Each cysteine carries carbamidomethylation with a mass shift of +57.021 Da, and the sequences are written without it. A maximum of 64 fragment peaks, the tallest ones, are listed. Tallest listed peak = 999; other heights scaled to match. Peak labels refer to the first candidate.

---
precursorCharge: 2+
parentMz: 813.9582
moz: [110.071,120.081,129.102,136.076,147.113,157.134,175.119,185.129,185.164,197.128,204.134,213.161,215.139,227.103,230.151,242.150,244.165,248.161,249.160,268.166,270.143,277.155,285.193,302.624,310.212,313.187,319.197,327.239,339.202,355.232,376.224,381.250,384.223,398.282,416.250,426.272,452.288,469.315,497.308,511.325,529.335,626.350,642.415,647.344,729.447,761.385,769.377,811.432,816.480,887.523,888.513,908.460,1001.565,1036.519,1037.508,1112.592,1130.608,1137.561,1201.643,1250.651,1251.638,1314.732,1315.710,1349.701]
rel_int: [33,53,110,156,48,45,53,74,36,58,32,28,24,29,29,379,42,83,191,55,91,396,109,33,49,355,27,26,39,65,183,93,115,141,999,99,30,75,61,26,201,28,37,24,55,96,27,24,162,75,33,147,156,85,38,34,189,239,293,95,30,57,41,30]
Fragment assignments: {"147.113": "y_1 +K", "248.161": "y_2 +T", "319.197": "y_3 +A", "416.250": "y_4 +P", "529.335": "y_5 +L", "642.415": "y_6 +I", "729.447": "y_7 +S", "816.480": "y_8 +S", "887.523": "y_9 +A", "1001.565": "y_10 +N", "1130.608": "y_11 +E", "1201.643": "y_12 +A", "1314.732": "y_13 +L", "242.150": "b_3 +AGL", "313.187": "b_4 +A", "426.272": "b_5 +L", "497.308": "b_6 +A", "626.350": "b_7 +E", "811.432": "b_9 +NA", "129.102": "y_1-H2O", "230.151": "y_2-H2O", "511.325": "y_5-H2O", "1112.592": "y_11-H2O", "285.193": "a_4", "469.315": "a_6", "157.134": "LA-CO internal", "185.129": "LA internal", "270.143": "PAT internal", "355.232": "GLAL internal"}
Leading candidate: AGLALAENASSILPATK [very high, 99%]
PTMs: none
Formula: C71H123N19O24
Monoisotopic mass: 1625.8988 Da
Error: +1.8 ppm
Share of listed intensity explained: 59%
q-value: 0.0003
Source protein: uracil phosphoribosyltransferase (LOC100821601, I1HIU1)
Residues: 162-178
Species: Brachypodium distachyon
Observed mass: 1625.902 Da

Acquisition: The sample originates from Brachypodium distachyon. Conditions of this sample: material: leaf; health: healthy; extract: co-immunoprecipitation eluate, in-gel trypsin digest. Proteins were cut into peptides with trypsin. The measurements were made on Q Exactive HF. The peak lists were processed by MaxQuant, which moves fragments of known charge to their 1+ m/z.